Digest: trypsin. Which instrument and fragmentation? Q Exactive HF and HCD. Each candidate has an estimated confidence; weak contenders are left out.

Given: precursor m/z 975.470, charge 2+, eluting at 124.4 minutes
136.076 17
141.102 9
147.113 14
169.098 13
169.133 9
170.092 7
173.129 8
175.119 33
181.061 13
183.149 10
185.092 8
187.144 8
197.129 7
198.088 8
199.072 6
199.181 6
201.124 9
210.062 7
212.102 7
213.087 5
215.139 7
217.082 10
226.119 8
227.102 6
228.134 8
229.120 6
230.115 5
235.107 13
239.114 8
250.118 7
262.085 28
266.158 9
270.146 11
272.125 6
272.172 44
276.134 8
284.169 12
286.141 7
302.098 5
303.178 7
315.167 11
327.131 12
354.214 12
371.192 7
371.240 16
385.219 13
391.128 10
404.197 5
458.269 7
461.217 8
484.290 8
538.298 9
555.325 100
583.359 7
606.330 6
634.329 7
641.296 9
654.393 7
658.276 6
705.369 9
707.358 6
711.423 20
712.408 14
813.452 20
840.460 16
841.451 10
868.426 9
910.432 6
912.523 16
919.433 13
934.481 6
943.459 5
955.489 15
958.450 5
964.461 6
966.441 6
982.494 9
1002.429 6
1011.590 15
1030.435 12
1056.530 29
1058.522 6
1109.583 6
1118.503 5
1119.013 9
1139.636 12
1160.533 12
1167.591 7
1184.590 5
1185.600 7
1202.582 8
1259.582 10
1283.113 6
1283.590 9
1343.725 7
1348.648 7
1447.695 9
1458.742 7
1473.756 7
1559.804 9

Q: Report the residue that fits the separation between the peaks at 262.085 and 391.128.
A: The gap equals 129.043 and corresponds to glutamate (E), which has a residue mass of 129.043.

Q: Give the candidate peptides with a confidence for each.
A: NM(ox)ETDGFQVVTEVVTHK
Chance of being right: 99%

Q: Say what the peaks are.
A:
ion	m/z
y1	147.113
b2-CH4SO	198.088
b2	262.085
y2	284.169
b3-CH4SO	327.131
y3	385.219
b3	391.128
y4	484.290
y5	583.359
y6	712.408
y7	813.452
y8	912.523
y9	1011.590
y10	1139.636
y12	1343.725
y13	1458.742
y14	1559.804

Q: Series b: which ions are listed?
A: b2 and b3.